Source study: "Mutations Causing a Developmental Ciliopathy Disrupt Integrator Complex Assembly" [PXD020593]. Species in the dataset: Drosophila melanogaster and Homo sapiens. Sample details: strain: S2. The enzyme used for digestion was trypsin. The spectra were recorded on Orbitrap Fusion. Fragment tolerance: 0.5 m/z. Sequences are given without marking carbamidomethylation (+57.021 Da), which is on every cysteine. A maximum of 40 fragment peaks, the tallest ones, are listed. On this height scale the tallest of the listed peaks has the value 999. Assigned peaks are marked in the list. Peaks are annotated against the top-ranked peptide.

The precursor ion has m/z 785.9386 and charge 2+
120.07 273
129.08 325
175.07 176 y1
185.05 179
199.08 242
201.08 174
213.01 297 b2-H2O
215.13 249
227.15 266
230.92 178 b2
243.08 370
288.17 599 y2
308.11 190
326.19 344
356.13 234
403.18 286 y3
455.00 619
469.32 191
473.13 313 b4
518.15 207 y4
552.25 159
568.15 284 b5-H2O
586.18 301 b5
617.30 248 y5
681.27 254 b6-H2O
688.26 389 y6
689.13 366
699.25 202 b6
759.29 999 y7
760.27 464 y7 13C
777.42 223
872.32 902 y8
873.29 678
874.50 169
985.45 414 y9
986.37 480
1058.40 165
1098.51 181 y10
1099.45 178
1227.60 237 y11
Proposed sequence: ETIELLIAAVDDLR [almost certain, 99%]
PTMs: none; Calculated mass: 1569.8614 Da; Backbone bonds with an ion: 12 of 13; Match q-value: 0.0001; Protein match: 5'-3' exoribonuclease 1 (pcm, E1JJR3); Taxon: Drosophila melanogaster; Neutral mass: 1569.863 Da